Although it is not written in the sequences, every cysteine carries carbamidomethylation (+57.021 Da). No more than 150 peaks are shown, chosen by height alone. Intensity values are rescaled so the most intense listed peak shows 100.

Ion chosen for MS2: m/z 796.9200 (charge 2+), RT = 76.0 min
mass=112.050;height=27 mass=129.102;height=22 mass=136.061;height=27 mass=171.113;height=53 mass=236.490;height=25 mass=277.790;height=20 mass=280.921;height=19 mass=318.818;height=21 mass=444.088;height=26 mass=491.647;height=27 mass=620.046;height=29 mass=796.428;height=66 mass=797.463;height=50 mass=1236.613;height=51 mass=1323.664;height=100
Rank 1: VAVSGSGNVAQYAIEK 0.60
Fragment matches: y1-H2O 129.10, b2 171.11, y12 1236.61, y13 1323.66

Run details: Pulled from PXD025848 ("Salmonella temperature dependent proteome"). Biological source: Salmonella enterica subsp. enterica serovar Typhimurium str. 14028S. Sample details: strain: 14028s (NCTC 12023); genotype: wild type; material: whole cell lysate; treatment: growth temperature 20 °C; medium: LB medium. Proteolysis: trypsin. MS/MS acquired on Q Exactive.